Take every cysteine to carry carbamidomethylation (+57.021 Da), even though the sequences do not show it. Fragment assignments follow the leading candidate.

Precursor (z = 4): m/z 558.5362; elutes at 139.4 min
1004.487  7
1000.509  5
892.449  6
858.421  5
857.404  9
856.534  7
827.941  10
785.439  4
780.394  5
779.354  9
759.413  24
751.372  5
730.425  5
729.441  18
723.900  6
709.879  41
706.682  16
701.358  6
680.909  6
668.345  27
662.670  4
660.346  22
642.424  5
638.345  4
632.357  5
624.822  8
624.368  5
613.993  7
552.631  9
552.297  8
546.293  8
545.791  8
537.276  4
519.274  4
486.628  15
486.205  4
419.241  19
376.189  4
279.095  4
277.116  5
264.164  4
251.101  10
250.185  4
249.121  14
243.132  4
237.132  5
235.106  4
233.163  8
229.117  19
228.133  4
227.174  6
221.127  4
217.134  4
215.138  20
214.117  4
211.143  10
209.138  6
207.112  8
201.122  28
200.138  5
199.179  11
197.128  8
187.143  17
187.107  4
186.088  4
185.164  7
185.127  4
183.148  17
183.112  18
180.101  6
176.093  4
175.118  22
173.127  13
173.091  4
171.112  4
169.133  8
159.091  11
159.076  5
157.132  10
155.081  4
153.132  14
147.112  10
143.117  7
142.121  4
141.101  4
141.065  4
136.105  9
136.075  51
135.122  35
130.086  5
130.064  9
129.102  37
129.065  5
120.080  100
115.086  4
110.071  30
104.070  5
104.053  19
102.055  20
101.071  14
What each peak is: 175.12 y1, 419.24 y3, 545.79 y9^2, 624.82 y11^2, 660.35 y12^2, 709.88 y13^2, 759.41 y14^2, 827.94 y15^2, 552.30 y15^3, 613.99 y17^3, 668.35 y18^3, 706.68 y19^3, 229.12 b2, 537.28 y9-17^2, 201.12 a2, 129.07 internal AG, 141.07 internal GT-18, 143.12 internal VA-28, 155.08 internal PG, 159.08 internal GT, 171.11 internal VA, 186.09 internal GQ, 209.14 internal HV-28, 228.13 internal VAG, 237.13 internal HV, 251.10 internal DY-28, 279.10 internal DY, 486.21 internal YGQH, 101.07 immonium Q, 104.05 immonium M, 110.07 immonium H, 120.08 immonium F, 136.08 immonium Y, 546.29 y9^2 iso1, 552.63 y15^3 iso1
Possible sequences: {"LDYGQHVVAGTPGRVFDMIR": "99%"}
Mods: none; Calculated mass: 2230.1317 Da; Precursor error: -7.2 ppm; Share of listed intensity explained: 50%; Backbone bonds with an ion: 11 of 19; Source protein: Eukaryotic initiation factor 4A-III (EIF4A3, P38919); Neutral mass: 2230.116 Da; Order taken from the database: G4-Q5, G10-T11, P12-D17, M18-I19

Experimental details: The sample under study is from Homo sapiens. Digestion protease: trypsin. The peptide ions were fragmented by HCD.